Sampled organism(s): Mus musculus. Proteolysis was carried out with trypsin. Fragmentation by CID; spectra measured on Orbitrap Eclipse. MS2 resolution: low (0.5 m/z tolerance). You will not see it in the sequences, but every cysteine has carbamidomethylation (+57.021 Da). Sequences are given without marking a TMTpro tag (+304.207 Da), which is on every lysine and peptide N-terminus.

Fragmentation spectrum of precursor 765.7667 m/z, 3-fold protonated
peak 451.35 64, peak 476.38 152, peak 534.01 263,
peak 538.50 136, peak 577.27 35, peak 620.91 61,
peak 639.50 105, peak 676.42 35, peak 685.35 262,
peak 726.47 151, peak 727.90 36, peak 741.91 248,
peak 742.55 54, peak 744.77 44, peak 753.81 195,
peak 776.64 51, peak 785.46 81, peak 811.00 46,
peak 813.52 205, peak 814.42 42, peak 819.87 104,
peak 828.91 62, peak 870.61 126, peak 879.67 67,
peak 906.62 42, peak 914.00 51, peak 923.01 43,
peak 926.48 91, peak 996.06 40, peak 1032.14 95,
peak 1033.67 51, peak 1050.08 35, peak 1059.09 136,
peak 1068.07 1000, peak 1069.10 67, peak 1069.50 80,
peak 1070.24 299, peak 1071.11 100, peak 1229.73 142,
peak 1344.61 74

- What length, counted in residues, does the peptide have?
  13 amino acid residues.

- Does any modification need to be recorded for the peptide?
  Nope.

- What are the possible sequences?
  * KVDDSSELSSTSK (near certain)

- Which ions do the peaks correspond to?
  * 534.01 = b4^2
* 685.35 = b7^2
* 741.91 = b8^2
* 813.52 = y5
* 476.38 = b3^2
* 726.47 = y4
* 1229.73 = y9
* 538.50 = y2
* 870.61 = b11-18^2
* 639.50 = y3
* 926.48 = y6
* 785.46 = b9^2
* 1344.61 = y10
* 879.67 = b11^2
* 451.35 = y1
* 828.91 = b10^2
* 620.91 = b6^2
* 776.64 = b9-18^2
* 914.00 = b12-18^2
* 923.01 = b12^2
* 814.42 = y5+i
* 676.42 = b7-18^2

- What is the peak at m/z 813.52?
  m/z 813.52: y5, the last 5 residues (SSTSK), charge 1+.